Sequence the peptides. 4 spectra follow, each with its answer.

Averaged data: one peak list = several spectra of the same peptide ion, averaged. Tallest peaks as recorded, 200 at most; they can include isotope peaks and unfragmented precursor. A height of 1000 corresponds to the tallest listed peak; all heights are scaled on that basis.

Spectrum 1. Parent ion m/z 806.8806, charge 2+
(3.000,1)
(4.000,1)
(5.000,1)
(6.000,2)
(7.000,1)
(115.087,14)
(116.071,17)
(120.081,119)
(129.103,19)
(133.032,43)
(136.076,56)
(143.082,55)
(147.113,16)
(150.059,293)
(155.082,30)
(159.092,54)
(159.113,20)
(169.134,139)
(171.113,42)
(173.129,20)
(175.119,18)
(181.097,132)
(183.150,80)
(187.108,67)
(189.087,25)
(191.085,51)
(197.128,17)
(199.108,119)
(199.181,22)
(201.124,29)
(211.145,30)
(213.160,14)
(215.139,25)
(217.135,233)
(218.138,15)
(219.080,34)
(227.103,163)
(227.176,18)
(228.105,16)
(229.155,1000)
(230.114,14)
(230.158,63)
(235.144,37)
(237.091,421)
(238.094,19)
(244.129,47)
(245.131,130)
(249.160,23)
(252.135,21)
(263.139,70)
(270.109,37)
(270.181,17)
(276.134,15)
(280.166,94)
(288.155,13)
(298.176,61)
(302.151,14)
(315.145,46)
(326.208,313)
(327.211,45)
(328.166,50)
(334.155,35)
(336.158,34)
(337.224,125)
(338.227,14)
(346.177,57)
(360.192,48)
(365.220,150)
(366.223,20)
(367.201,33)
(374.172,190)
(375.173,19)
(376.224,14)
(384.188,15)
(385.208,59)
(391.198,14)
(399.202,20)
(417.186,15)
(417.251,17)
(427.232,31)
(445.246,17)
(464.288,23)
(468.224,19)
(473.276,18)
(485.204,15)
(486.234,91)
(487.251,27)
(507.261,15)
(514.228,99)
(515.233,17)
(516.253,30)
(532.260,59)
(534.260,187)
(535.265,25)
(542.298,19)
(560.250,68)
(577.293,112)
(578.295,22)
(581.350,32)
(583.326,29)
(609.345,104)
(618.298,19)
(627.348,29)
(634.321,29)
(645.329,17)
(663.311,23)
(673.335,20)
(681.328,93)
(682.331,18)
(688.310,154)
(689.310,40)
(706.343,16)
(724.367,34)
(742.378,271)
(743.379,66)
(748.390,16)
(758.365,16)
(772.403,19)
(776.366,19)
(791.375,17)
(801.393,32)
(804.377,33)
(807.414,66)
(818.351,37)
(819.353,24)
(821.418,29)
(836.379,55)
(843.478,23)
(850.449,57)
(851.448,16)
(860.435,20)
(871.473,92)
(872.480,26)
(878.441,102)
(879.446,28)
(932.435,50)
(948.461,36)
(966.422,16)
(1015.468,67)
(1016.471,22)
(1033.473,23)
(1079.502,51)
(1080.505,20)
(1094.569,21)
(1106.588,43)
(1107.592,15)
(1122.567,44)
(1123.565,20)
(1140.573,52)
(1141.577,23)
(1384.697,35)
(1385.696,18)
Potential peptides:
* LMPEFWQFPTVSM, 99%
Source protein: Pyruvate dehydrogenase E1 component (aceE, P0AFG8); Stretches of unproven order: L1-M2, P3-F5, P9-T10
Annotated peaks:
120.08  imm F
150.06  y1
159.09  imm W
217.14  a2
218.14  a2 13C
219.08  y2-H2O
237.09  y2
238.09  y2 13C
245.13  b2
280.17  PTV-H2O internal
288.16  TVS internal
298.18  PTV internal
328.17  FPT-H2O internal
336.16  y3
346.18  FPT internal
374.17  PEF internal
375.17  PEF internal 13C
385.21  PTVS internal
445.25  FPTV internal
516.25  y5-H2O
534.26  y5
535.27  y5 13C
560.25  PEFW internal
618.30  b5
663.31  y6-H2O
681.33  y6
682.33  y6 13C
688.31  PEFWQ internal
689.31  PEFWQ internal 13C
791.38  y7-H2O
804.38  b6
932.44  b7
1079.50  b8
1080.51  b8 13C

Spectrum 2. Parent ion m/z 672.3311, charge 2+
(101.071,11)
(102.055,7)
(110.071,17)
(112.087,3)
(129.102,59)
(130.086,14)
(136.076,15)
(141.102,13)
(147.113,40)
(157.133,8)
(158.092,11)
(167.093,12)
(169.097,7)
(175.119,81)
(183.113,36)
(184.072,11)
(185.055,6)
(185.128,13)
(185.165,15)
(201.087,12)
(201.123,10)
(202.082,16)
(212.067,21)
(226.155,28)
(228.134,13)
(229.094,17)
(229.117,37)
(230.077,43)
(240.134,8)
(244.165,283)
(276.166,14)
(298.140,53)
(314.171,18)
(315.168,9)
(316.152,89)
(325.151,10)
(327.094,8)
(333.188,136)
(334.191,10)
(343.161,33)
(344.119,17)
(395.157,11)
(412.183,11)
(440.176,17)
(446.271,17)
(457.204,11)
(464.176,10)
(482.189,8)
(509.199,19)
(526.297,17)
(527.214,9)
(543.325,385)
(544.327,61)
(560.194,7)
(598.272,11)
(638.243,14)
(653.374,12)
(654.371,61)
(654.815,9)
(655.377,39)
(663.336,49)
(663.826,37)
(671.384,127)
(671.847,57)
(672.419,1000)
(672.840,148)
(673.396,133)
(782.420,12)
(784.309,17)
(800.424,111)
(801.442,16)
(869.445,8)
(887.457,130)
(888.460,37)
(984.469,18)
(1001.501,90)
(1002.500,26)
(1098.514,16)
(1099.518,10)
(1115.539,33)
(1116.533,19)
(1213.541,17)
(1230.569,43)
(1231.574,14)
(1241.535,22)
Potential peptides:
* LN[+0.9840]NNSEQPIGTR, 99%
Source protein: Large ribosomal subunit protein uL14 (rplN, P0ADY3); Stretches of unproven order: E6-Q7
Annotated peaks:
101.07  imm Q
102.06  imm E
112.09  imm R-NH3
158.09  y1-NH3
175.12  y1
184.07  NS-H2O internal
201.12  a2
202.08  NS internal
229.09  NN internal
229.12  b2
230.08  N[+0.9840]N internal
276.17  y2
315.17  a3
325.15  b3-H2O
333.19  y3
334.19  y3 13C
343.16  b3
344.12  N[+0.9840]NN internal
440.18  b4-NH3
446.27  y4
457.20  b4
526.30  y5-NH3
527.21  b5-NH3
543.33  y5
544.33  y5 13C
653.37  y6-H2O
782.42  y7-H2O
784.31  b7-NH3
800.42  y7
801.44  y7 13C
869.45  y8-H2O
887.46  y8
888.46  y8 13C
984.47  y9-NH3
1001.50  y9
1002.50  y9 13C
1098.51  y10-NH3
1099.52  y10-NH3 13C
1115.54  y10
1116.53  y10 13C
1213.54  y11-NH3
1230.57  y11
1231.57  y11 13C

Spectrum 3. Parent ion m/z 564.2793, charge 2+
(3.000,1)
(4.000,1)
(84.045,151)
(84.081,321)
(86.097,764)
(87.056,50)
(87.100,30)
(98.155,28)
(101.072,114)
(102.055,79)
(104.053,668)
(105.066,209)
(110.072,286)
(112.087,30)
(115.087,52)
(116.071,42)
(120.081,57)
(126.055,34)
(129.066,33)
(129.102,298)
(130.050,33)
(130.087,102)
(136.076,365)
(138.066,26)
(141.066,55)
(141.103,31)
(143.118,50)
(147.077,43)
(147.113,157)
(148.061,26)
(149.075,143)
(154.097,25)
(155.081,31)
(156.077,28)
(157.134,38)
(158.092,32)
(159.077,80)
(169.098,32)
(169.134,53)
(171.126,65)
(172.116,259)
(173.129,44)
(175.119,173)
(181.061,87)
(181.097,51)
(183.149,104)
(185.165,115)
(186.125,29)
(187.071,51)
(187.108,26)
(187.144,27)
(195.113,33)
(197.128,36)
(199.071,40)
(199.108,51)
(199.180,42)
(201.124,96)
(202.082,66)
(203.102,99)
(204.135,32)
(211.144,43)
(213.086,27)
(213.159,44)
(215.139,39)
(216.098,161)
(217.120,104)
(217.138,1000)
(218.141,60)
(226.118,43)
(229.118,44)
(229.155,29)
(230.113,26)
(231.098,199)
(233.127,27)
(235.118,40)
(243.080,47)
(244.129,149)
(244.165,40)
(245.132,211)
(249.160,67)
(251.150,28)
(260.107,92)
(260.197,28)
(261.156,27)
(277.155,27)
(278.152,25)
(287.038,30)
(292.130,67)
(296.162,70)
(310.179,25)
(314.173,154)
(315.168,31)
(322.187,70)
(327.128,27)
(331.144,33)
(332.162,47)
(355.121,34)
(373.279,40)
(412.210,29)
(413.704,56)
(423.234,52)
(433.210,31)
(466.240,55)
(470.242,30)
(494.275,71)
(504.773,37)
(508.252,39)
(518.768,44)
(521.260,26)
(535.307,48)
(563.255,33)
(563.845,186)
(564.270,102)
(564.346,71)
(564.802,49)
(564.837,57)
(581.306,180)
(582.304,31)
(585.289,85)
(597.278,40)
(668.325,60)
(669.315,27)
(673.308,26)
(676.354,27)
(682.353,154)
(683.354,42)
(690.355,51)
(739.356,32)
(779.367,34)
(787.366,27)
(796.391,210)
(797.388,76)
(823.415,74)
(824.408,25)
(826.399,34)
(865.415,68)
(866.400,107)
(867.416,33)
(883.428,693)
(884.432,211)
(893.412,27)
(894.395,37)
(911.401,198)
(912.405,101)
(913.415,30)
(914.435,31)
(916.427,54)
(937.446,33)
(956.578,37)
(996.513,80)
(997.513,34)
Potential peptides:
* MLSNTSATFR, 99%
Stretches of unproven order: none
Annotated peaks:
86.10  imm L/I
87.06  imm N
87.10  imm L/I 13C
104.05  imm M
112.09  imm R-NH3
120.08  imm F
141.07  SA-H2O internal
158.09  y1-NH3
159.08  SA internal
173.13  LS-CO internal
175.12  y1
201.12  LS internal
202.08  SN internal
216.10  NT internal
217.14  a2
218.14  a2 13C
245.13  b2
315.17  LSN internal
322.19  y2
332.16  b3
423.23  y3
433.21  y8-H2O(2+)
494.28  y4
581.31  y5
582.30  y5 13C
682.35  y6
683.35  y6 13C
779.37  y7-NH3
796.39  y7
797.39  y7 13C
865.42  y8-H2O
866.40  y8-NH3
867.42  y8-NH3 13C
883.43  y8
884.43  y8 13C
996.51  y9
997.51  y9 13C

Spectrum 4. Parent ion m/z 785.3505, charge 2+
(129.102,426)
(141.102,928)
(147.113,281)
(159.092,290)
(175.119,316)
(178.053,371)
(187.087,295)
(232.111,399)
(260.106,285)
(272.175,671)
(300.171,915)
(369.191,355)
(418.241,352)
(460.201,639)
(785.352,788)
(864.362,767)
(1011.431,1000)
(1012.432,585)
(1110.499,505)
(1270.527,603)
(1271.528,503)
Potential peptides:
* LWC[+57.0215]VFGC[+57.0215]GGDRDK, 99%
Source protein: UDP-N-acetylmuramoyl-L-alanyl-D-glutamate--2,6-diaminopimelate ligase (murE, P22188); Stretches of unproven order: L1-W2, G6-D10, R11-D12
Annotated peaks:
129.10  y1-H2O
147.11  y1
159.09  imm W
232.11  C[+57.0215]V-CO internal
260.11  C[+57.0215]V internal
272.18  a2
300.17  b2
418.24  y3
460.20  b3
785.35  precursor(2+)
864.36  y8
1011.43  y9
1012.43  y9 13C
1110.50  y10
1270.53  y11
1271.53  y11 13C

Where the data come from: Species of origin: Escherichia coli. The technique used to fragment the peptides was HCD.